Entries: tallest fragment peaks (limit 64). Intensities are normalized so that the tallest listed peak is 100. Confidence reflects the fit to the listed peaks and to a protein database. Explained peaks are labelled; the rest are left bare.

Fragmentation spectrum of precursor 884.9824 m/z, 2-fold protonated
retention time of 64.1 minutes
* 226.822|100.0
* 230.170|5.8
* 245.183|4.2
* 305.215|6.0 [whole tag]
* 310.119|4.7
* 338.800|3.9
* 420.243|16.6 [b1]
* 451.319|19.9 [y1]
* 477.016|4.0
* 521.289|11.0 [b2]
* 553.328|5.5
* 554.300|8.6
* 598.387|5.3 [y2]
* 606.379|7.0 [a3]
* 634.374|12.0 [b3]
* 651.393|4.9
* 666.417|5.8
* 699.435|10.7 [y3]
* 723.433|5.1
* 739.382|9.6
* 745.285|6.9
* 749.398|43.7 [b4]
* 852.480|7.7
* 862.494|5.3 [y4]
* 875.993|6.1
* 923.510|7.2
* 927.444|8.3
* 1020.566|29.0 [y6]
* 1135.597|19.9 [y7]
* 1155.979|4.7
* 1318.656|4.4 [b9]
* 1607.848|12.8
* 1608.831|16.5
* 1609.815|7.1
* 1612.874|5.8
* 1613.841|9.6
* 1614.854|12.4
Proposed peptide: [TMTpro]-DTIN[Deamidated]GTYTFK[TMTpro]
Reliability: 99%
Molecular formula: C68[13C]14H127N13[15N]4O25; Error: -2.1 ppm; Explained intensity: 42%; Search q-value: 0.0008; Source protein: Uncharacterized protein (Bd2680, Q6MJT8); Location: 1125-1134; Measured neutral mass: 1767.950 Da

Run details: The enzyme used for digestion was trypsin. Instrument for these spectra: Orbitrap Fusion Lumos.